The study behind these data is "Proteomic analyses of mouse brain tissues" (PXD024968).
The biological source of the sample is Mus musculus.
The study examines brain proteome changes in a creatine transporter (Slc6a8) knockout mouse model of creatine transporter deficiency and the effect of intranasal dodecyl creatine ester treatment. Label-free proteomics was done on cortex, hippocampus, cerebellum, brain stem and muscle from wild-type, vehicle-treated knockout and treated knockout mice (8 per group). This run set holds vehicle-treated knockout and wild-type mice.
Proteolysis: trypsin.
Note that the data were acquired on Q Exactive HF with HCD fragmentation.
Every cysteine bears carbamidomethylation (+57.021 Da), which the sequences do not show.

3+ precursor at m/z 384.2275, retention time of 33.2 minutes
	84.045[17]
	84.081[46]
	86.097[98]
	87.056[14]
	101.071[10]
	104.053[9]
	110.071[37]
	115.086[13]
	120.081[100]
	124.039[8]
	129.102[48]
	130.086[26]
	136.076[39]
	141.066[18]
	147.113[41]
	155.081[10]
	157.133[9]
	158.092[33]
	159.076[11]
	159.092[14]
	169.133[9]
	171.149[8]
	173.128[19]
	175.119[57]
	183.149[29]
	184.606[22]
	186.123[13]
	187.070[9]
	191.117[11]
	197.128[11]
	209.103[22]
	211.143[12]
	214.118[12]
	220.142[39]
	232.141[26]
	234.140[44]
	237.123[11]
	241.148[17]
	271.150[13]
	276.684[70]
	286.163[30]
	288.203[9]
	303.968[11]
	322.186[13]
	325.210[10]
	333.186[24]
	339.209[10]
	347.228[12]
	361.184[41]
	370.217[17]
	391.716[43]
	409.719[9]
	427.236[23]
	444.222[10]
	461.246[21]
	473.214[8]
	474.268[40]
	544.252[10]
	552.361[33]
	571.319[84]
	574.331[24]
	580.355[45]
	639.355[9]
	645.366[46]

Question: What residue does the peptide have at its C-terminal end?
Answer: Arginine [R].

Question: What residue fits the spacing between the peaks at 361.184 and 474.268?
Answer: They sit 113.084 apart, and that matches leucine or isoleucine (L/I) (residue mass 113.084).

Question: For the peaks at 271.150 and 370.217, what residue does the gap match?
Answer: The step is 99.067; valine (V) has residue mass 99.068 and matches it.

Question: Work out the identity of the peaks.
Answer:
| m/z | ion |
|---|---|
| 175.119 | y1 +R |
| 232.141 | y2 +G |
| 361.184 | y3 +E |
| 474.268 | y4 +I |
| 571.319 | y5 +P |
| 286.163 | y5++ |
| 271.150 | b3 +GGR |
| 370.217 | b4 +V |
| 234.140 | b5++ +P |
| 580.355 | b6 +L |
| 339.209 | b7++ +P |
| 158.092 | y1-NH3 |
| 87.056 | a2 |
| 552.361 | a6 |
| 84.045 | Imm-E-H2O |
| 86.097 | Imm-L/I |

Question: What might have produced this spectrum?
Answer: GGRVPLPIEGR - 0.99
Looks chimeric with: NALAHALQSAR, 3+, precursor 384.55. Ions: y3 333.186, y4 461.246, y5 574.331, y6 645.366